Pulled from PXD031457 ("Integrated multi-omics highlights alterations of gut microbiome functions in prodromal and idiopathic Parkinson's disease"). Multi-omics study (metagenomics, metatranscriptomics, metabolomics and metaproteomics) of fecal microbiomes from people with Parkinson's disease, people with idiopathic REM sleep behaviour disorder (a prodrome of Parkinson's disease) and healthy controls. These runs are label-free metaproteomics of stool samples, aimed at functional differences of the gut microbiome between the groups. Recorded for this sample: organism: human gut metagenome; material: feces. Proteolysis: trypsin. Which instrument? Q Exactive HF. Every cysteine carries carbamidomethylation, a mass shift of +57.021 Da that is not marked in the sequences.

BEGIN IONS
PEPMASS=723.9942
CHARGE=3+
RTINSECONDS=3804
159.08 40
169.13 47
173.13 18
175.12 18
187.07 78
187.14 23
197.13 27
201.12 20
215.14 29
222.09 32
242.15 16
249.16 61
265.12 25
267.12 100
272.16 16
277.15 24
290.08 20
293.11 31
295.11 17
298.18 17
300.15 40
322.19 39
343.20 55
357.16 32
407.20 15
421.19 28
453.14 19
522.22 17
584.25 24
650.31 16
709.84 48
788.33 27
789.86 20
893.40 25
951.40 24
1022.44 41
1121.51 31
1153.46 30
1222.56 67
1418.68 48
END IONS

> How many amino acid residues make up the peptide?
The peptide has 18 residues.

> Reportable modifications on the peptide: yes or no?
No reportable modification.

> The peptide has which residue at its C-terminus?
Residue: lysine (K).

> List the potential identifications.
GELYECPVTVENEKDMEK
Posterior probability: 0.99

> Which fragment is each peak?
407.20 [y3], 522.22 [y4], 650.31 [y5], 893.40 [y7], 1022.44 [y8], 1121.51 [y9], 1222.56 [y10], 1418.68 [y12], 709.84 [y12²⁺], 789.86 [y13²⁺], 187.07 [b2], 300.15 [b3], 159.08 [a2], 272.16 [a3], 298.18 [int(PVT)], 357.16 [int(CPV)], 453.14 [int(YEC)]